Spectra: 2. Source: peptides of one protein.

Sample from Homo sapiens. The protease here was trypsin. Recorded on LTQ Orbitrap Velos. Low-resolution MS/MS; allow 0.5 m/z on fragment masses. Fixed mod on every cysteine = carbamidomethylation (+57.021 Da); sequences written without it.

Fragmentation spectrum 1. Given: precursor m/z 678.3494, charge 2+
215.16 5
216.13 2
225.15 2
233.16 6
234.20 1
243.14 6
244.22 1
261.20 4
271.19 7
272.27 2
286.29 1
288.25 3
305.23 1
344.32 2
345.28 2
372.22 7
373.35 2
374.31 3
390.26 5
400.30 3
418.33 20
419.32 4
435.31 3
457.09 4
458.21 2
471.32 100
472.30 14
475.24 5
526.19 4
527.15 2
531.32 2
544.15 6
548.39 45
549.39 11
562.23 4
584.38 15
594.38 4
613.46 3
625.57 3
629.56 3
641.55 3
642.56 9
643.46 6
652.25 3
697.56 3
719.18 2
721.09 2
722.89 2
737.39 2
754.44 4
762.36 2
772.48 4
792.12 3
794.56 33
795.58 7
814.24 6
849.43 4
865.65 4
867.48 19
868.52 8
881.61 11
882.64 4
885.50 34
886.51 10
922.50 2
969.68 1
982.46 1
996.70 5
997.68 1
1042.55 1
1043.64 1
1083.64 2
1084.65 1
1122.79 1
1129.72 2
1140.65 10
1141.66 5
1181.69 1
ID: SQGSDSPLLPAQR
Reliability: firm, 99%
Annotated peaks: 374.31 is y3, 471.32 is y4, 472.30 is y4 isotope, 475.24 is b5, 562.23 is b6, 584.38 is y5, 697.56 is y6, 754.44 is b8-H2O, 772.48 is b8, 794.56 is y7, 795.58 is y7 isotope, 867.48 is b9-H2O, 881.61 is y8, 882.64 is y8 isotope, 885.50 is b9, 886.51 is b9 isotope, 996.70 is y9, 997.68 is y9 isotope, 1140.65 is y11, 1141.66 is y11 isotope

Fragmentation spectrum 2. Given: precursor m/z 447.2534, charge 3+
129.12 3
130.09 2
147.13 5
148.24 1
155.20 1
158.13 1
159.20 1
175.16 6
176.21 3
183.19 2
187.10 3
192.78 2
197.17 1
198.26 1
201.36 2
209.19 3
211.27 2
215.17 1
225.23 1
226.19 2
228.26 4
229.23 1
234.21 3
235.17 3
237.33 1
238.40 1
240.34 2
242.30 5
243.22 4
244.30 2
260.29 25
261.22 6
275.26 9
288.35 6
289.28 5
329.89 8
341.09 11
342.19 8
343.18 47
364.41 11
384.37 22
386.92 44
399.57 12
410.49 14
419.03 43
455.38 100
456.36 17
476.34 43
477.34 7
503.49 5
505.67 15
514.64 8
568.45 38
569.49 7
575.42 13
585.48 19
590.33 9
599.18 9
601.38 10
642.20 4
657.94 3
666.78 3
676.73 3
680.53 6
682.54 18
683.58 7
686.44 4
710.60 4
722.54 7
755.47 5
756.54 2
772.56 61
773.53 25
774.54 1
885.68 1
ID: RVQALNT[-18.0106]VNQSK
Reliability: good, 90%
Annotated peaks: 147.13 is y1, 192.78 is b3++, 234.21 is y2, 288.35 is y5++, 329.89 is y6++, 384.37 is b3, 386.92 is y7++, 455.38 is b4, 456.36 is b4 isotope, 476.34 is y4, 477.34 is y4 isotope, 568.45 is b5, 569.49 is b5 isotope, 575.42 is y5, 682.54 is b6, 683.58 is b6 isotope, 755.47 is y7-NH3, 756.54 is y7-NH3 isotope, 772.56 is y7, 773.53 is y7 isotope

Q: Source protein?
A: SH3 and PX domain-containing protein 2A (SH3PXD2A, Q5TCZ1).

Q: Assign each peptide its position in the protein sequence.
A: RVQALNTVNQSK (932-943), SQGSDSPLLPAQR (1038-1050).

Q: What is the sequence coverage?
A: 2%, that is 25 of 1133 residues.